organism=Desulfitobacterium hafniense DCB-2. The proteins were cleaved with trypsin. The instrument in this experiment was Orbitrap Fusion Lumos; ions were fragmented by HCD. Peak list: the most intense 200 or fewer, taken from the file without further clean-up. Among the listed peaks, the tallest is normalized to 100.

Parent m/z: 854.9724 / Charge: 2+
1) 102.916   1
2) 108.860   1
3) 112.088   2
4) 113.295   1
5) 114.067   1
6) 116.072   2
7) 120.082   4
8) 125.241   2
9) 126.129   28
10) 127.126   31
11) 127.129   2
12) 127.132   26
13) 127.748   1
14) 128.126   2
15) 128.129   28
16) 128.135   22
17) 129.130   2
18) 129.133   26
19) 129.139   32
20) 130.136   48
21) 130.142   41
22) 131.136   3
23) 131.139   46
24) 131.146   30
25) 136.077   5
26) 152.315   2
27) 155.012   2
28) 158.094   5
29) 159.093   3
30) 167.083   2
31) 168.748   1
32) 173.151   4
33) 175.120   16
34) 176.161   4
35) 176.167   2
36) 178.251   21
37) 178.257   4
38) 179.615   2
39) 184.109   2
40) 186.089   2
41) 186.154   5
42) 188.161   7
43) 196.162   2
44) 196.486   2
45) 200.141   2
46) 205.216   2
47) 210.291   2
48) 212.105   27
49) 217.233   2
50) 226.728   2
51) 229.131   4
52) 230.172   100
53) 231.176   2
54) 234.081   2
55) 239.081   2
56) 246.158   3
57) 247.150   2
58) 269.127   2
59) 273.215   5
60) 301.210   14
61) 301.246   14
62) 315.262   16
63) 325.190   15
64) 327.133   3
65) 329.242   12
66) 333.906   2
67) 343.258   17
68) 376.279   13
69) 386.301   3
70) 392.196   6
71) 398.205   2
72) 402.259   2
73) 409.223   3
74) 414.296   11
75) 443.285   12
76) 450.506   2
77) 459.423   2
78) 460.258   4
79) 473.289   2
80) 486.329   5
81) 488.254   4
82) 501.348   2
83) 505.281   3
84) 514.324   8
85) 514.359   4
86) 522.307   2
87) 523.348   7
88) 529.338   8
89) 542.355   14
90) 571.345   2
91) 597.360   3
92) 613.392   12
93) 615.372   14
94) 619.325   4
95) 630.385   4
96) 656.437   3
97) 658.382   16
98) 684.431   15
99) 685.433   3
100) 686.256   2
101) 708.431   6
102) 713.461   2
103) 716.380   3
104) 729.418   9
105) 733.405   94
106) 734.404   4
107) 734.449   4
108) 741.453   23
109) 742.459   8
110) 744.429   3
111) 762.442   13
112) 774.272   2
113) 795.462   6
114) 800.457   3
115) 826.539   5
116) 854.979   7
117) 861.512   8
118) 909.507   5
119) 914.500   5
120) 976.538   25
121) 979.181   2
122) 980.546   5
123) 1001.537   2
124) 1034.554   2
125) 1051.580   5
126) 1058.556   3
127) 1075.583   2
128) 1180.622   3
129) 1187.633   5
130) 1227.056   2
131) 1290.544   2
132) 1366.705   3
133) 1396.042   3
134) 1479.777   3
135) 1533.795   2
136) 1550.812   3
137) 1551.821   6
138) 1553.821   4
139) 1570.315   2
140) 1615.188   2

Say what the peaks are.
y(1) at 175.120 | y(2) at 246.158 | y(3) at 409.223 | y(4) at 522.307 | y(6) at 733.405 | b(1) at 329.242 | b(2) at 443.285 | b(3) at 514.324 | b(4) at 615.372 | b(5) at 762.442 | b(6) at 861.512 | b(7) at 976.538 | b(9) at 1187.633 | y(1)-NH3 at 158.094 | y(2)-NH3 at 229.131 | y(3)-NH3 at 392.196 | y(4)-NH3 at 505.281 | y(5)-NH3 at 619.325 | y(6)-NH3 at 716.380 | b(4)-H2O at 597.360 | b(5)-H2O at 744.429 | a(1) at 301.246 | a(3) at 486.329 | a(5) at 734.449 | int(PNI) at 325.190 | int(DPN) at 327.133 | int(PNIY) at 488.254 | imm. R-NH3 at 112.088 | imm. F at 120.082 | imm. Y at 136.077 | intact tag at 230.172 | reporter at 126.129 | reporter at 127.126 | reporter at 127.129 | reporter at 127.132 | reporter at 128.126 | reporter at 128.129 | reporter at 128.135 | reporter at 129.130 | reporter at 129.133 | reporter at 129.139 | reporter at 130.136 | reporter at 130.142 | reporter at 131.136 | reporter at 131.139 | reporter at 131.146 | intact tag iso1 at 231.176 | y(6) iso1 at 734.404

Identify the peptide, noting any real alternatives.
(tmt)-VNATFVDPNIYAR
Conf.: 0.99
Likely interfering peptide: (tmt)-LWEAANSGQFK(tmt)/2 at m/z 854.98, with y(1) at 376.279 | y(2) at 523.348 | b(2) at 529.338 | b(3) at 658.382 | y(4) at 708.431 | b(4) at 729.418 | y(5) at 795.462 | b(5) at 800.457 | y(6) at 909.507 | b(6) at 914.500 | y(7) at 980.546 | b(7) at 1001.537 | y(8) at 1051.580 | b(8) at 1058.556 | y(9) at 1180.622 | y(10) at 1366.705